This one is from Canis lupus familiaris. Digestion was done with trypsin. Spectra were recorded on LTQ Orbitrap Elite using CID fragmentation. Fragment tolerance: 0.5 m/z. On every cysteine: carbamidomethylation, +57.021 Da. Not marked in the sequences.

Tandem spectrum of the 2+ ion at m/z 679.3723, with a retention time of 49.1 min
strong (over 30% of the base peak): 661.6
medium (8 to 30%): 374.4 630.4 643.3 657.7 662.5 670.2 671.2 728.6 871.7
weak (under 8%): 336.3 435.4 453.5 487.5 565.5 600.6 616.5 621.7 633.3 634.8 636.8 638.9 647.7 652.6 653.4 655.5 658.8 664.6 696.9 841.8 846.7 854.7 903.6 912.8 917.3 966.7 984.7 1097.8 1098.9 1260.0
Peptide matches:
  DNSEALQILLNK: firm
Modified residues: none; Error: +3.8 ppm; Backbone bonds with an ion: 7 of 11; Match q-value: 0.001; Species: Canis lupus; Neutral mass: 1356.730 Da; Stretches of unproven order: D1-E4, N11-K12
Labelled peaks: 374.4 = y3, 487.5 = y4, 600.6 = y5, 630.4 = b6, 728.6 = y6, 841.8 = y7, 854.7 = b8-NH3, 871.7 = b8, 912.8 = y8, 966.7 = b9-H2O, 984.7 = b9, 1097.8 = b10, 1098.9 = b10 isotope